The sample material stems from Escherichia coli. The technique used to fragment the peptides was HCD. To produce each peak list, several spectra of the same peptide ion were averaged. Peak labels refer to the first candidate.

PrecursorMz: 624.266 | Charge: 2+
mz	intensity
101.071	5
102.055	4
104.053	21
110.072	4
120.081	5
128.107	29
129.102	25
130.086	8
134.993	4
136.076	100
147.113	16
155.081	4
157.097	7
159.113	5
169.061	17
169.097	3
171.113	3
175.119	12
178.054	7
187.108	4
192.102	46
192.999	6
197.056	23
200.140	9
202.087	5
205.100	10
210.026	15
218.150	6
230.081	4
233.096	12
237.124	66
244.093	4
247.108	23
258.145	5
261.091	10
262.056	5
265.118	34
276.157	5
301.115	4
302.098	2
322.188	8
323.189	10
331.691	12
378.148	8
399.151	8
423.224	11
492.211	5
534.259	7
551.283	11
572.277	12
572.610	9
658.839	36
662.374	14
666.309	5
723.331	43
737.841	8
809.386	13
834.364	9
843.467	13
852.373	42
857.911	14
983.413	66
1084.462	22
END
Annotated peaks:
136.076: imm(Y)
983.413: y8
237.124: a2
723.331: y6
852.373: y7
265.118: b2
129.102: y1-H2O
247.108: b2-H2O
1084.462: y9
104.053: imm(M)
147.113: y1
233.096: TM internal
551.283: y4
423.224: y3
205.100: TM-CO internal
261.091: ME internal
834.364: y7-H2O
130.086: y1-NH3
378.148: b3-H2O
534.259: y4-NH3
120.081: imm(F)
101.071: imm(Q)
258.145: y2-H2O
666.309: y5
276.157: y2
492.211: y8^2
102.055: imm(E)
301.115: GDQ internal
244.093: DQ internal
302.098: EGD internal
Sequences that fit:
  YTMEGDQFEK	99%
PTMs: none | Elemental formula: C54H78N12O20S | Theoretical neutral mass: 1246.5176 Da | Share of listed intensity explained: 61% | Order not shown by the fragments: none